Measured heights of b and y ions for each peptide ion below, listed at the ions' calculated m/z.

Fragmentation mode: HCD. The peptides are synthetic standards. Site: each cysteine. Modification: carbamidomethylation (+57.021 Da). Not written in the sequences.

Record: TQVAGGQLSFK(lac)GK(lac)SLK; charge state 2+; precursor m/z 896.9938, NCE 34
(147.113; 84) [y1],
(230.114; 999) [b2],
(260.197; 28) [y2],
(329.182; 250) [b3],
(347.229; 111) [y3],
(400.219; 38) [b4],
(457.241; 14) [b5],
(514.262; 13) [b6],
(547.345; 73) [y4],
(604.366; 300) [y5],
(642.321; 13) [b7],
(755.405; 11) [b8],
(804.483; 174) [y6],
(951.551; 144) [y7],
(1038.583; 269) [y8],
(1151.667; 158) [y9],
(1279.726; 34) [y10],
(1336.747; 70) [y11],
(1393.769; 207) [y12],
(1464.806; 248) [y13],
(1563.874; 88) [y14]

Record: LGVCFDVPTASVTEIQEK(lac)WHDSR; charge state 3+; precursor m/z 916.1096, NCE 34
(171.113; 320) [b2],
(175.119; 290) [y1],
(262.151; 832) [y2],
(270.181; 239) [b3],
(377.178; 290) [y3],
(430.212; 64) [b4],
(514.237; 457) [y4],
(515.241; 112) [y7++],
(635.812; 57) [y9++],
(700.316; 525) [y5],
(750.857; 101) [y11++],
(800.392; 63) [y12++],
(843.908; 124) [y13++],
(879.426; 146) [y14++],
(900.432; 361) [y6],
(929.950; 75) [y15++],
(978.477; 999) [y16++],
(1028.011; 67) [y17++],
(1029.475; 417) [y7],
(1085.524; 64) [y18++],
(1157.533; 764) [y8],
(1159.058; 48) [y19++],
(1270.617; 549) [y9],
(1399.660; 381) [y10],
(1500.708; 910) [y11],
(1599.776; 187) [y12],
(1686.808; 279) [y13],
(1757.845; 102) [y14],
(1858.893; 83) [y15],
(1955.946; 157) [y16]

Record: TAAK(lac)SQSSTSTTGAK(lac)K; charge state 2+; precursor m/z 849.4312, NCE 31
(147.113; 309) [y1],
(173.092; 627) [b2],
(244.129; 238) [b3],
(347.229; 415) [y2],
(418.266; 120) [y3],
(433.235; 80) [y8++],
(444.245; 374) [b4],
(475.287; 246) [y4],
(531.277; 160) [b5],
(576.335; 145) [y5],
(659.336; 55) [b6],
(677.383; 149) [y6],
(727.870; 107) [y13++],
(746.368; 60) [b7],
(763.389; 67) [y14++],
(764.415; 278) [y7],
(833.400; 587) [b8],
(865.463; 294) [y8],
(952.495; 228) [y9],
(1021.480; 28) [b10],
(1039.527; 377) [y10],
(1167.585; 379) [y11],
(1254.617; 999) [y12],
(1351.634; 38) [b14],
(1454.733; 289) [y13],
(1525.770; 77) [y14],
(1551.750; 41) [b15]

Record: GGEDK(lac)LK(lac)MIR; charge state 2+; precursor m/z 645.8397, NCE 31
(115.050; 285) [b2],
(175.119; 724) [y1],
(244.093; 194) [b3],
(288.203; 353) [y2],
(359.120; 172) [b4],
(366.725; 17) [y5++],
(419.243; 726) [y3],
(466.784; 62) [y6++],
(524.297; 52) [y7++],
(559.236; 151) [b5],
(588.818; 7) [y8++],
(617.329; 11) [y9++],
(619.360; 999) [y4],
(672.320; 64) [b6],
(732.444; 999) [y5],
(872.436; 50) [b7],
(932.560; 287) [y6],
(1003.477; 15) [b8],
(1047.587; 336) [y7],
(1116.561; 4) [b9],
(1176.629; 35) [y8],
(1233.651; 5) [y9]

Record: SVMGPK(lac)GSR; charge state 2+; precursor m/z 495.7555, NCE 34
(175.119; 166) [y1],
(187.108; 348) [b2],
(260.148; 7) [y4++],
(262.151; 15) [y2],
(308.674; 302) [y5++],
(318.148; 9) [b3],
(319.172; 134) [y3],
(337.185; 195) [y6++],
(375.170; 12) [b4],
(402.705; 136) [y7++],
(519.289; 73) [y4],
(616.341; 371) [y5],
(673.363; 999) [y6],
(804.403; 999) [y7],
(903.472; 16) [y8]

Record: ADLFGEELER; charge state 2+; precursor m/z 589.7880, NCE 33
(175.119; 226) [y1],
(187.071; 148) [b2],
(300.155; 226) [b3],
(304.162; 35) [y2],
(417.246; 95) [y3],
(440.214; 19) [y7++],
(546.288; 115) [y4],
(675.331; 87) [y5],
(732.352; 999) [y6],
(879.421; 744) [y7],
(992.505; 102) [y8]

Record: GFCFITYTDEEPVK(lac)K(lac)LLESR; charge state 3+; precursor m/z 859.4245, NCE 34
(175.119; 406) [y1],
(205.097; 105) [b2],
(262.151; 553) [y2],
(365.128; 148) [b3],
(391.194; 429) [y3],
(409.243; 20) [y6++],
(504.278; 395) [y4],
(509.301; 49) [y7++],
(512.196; 20) [b4],
(607.361; 317) [y9++],
(617.362; 504) [y5],
(736.404; 24) [y11++],
(817.478; 684) [y6],
(976.497; 74) [y15++],
(1017.594; 670) [y7],
(1036.998; 28) [b16++],
(1116.662; 165) [y8],
(1213.715; 999) [y9],
(1342.758; 134) [y10],
(1471.800; 42) [y11],
(1586.827; 65) [y12],
(1687.875; 63) [y13]

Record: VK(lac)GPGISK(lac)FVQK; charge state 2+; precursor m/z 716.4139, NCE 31
(147.113; 198) [y1],
(275.171; 123) [y2],
(300.192; 555) [b2],
(356.205; 13) [b7++],
(357.213; 239) [b3],
(374.240; 81) [y3],
(461.274; 11) [y7++],
(511.287; 18) [b5],
(521.308; 150) [y4],
(529.798; 13) [b9++],
(538.311; 292) [y9++],
(566.822; 97) [y10++],
(624.372; 39) [b6],
(666.880; 72) [y11++],
(711.404; 13) [b7],
(721.424; 65) [y5],
(808.456; 352) [y6],
(911.520; 17) [b8],
(921.540; 51) [y7],
(978.562; 125) [y8],
(1058.588; 37) [b9],
(1075.615; 304) [y9],
(1132.636; 999) [y10],
(1157.656; 14) [b10],
(1332.752; 6) [y11]

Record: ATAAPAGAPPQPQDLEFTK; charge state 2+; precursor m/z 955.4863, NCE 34
(147.113; 112) [y1],
(173.092; 34) [b2],
(244.129; 173) [b3],
(248.160; 47) [y2],
(315.166; 999) [b4],
(395.229; 85) [y3],
(412.219; 42) [b5],
(540.278; 80) [b7],
(611.315; 49) [b8],
(650.333; 362) [y11++],
(977.494; 271) [y8],
(1202.605; 133) [y10],
(1299.658; 963) [y11],
(1370.695; 44) [y12],
(1427.717; 59) [y13],
(1498.754; 63) [y14],
(1595.806; 196) [y15]

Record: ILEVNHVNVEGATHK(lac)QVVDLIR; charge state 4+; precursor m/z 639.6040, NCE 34
(175.119; 999) [y1],
(227.175; 573) [b2],
(288.203; 195) [y2],
(356.218; 60) [b3],
(401.287; 579) [y3],
(470.268; 61) [y12+++],
(516.314; 180) [y4],
(521.816; 63) [y8++],
(590.346; 362) [y9++],
(615.382; 347) [y5],
(640.870; 151) [y10++],
(663.029; 389) [y17+++],
(701.043; 206) [y18+++],
(704.899; 376) [y12++],
(714.451; 361) [y6],
(734.066; 153) [y19+++],
(769.420; 262) [y13++],
(777.080; 581) [y20+++],
(814.775; 572) [y21+++],
(818.954; 173) [y14++],
(842.509; 731) [y7],
(875.976; 798) [y15++],
(921.479; 244) [b16++],
(925.510; 527) [y16++],
(994.040; 95) [y17++],
(1042.625; 794) [y8],
(1051.061; 141) [y18++],
(1179.684; 318) [y9],
(1280.732; 145) [y10],
(1408.791; 115) [y12],
(1537.833; 86) [y13]

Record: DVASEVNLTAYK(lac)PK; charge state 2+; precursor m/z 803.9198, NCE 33
(147.113; 260) [y1],
(215.103; 999) [b2],
(244.166; 743) [y2],
(286.140; 463) [b3],
(373.172; 107) [b4],
(444.282; 514) [y3],
(502.214; 111) [b5],
(601.283; 49) [b6],
(607.345; 223) [y4],
(678.382; 324) [y5],
(779.430; 578) [y6],
(892.514; 253) [y7],
(1006.557; 563) [y8],
(1105.625; 306) [y9],
(1234.668; 89) [y10],
(1321.700; 226) [y11],
(1392.737; 140) [y12]

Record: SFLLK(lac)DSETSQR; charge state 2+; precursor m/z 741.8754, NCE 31
(175.119; 999) [y1],
(235.108; 984) [b2],
(303.178; 83) [y2],
(348.192; 682) [b3],
(354.170; 17) [y6++],
(390.210; 193) [y3],
(461.276; 126) [b4],
(491.257; 158) [y4],
(511.741; 63) [y8++],
(568.283; 27) [y9++],
(620.300; 82) [y5],
(707.332; 477) [y6],
(822.359; 449) [y7],
(1022.475; 339) [y8],
(1093.541; 16) [b9],
(1135.559; 181) [y9],
(1248.643; 48) [y10]

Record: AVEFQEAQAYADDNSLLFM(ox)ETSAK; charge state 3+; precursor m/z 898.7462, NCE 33
(147.113; 197) [y1],
(171.113; 512) [b2],
(218.150; 97) [y2],
(300.155; 455) [b3],
(305.182; 309) [y3],
(406.230; 260) [y4],
(415.192; 67) [y7++],
(447.224; 102) [b4],
(535.272; 207) [y5],
(575.282; 109) [b5],
(682.308; 429) [y6],
(704.325; 205) [b6],
(775.362; 155) [b7],
(829.376; 999) [y7],
(903.421; 197) [b8],
(942.460; 804) [y8],
(974.458; 336) [b9],
(1055.544; 280) [y9],
(1137.521; 103) [b10],
(1142.576; 170) [y10],
(1256.619; 94) [y11],
(1371.646; 64) [y12],
(1486.673; 119) [y13],
(1557.710; 100) [y14],
(1720.773; 43) [y15]